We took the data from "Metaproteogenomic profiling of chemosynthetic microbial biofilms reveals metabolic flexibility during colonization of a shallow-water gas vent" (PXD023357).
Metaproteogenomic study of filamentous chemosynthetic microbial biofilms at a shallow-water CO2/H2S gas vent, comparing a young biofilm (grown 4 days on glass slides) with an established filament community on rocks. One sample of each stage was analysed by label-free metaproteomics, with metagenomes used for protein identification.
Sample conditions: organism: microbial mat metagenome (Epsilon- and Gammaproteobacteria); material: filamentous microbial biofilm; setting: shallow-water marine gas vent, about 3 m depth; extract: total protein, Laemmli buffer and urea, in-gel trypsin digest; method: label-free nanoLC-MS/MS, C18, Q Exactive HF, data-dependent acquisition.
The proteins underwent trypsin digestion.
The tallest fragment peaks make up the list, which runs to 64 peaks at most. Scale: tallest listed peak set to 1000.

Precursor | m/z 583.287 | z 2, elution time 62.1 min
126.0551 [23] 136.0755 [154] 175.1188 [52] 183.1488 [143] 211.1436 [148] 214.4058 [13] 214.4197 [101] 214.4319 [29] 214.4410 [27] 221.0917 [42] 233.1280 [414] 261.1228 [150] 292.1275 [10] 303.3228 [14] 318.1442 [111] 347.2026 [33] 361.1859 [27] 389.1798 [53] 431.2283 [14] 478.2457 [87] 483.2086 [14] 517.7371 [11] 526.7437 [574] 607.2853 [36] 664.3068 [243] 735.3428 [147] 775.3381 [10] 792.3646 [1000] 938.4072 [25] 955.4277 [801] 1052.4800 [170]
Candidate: IPYGAGEMATR
How sure: firm, 99%
PTMs: none | Formula: C50H80N14O16S | Calculated mass: 1164.5597 Da | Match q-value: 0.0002 | Neutral mass: 1164.559 Da | Order taken from the database: A9-T10
Labelled peaks:
ion	m/z
y_1	175.1188
y_3	347.2026
y_4	478.2457
y_5	607.2853
y_6	664.3068
y_7	735.3428
y_8	792.3646
y_9	955.4277
y_10	1052.4800
y_10^2+	526.7437
b_2	211.1436
b_4	431.2283
y_8-NH3	775.3381
y_9-NH3	938.4072
y_10-H2O^2+	517.7371
a_2	183.1488
int YG	221.0917
int PY-CO	233.1280
int PY	261.1228
int YGA	292.1275
int PYG	318.1442
int PYGA	389.1798
Imm-Y	136.0755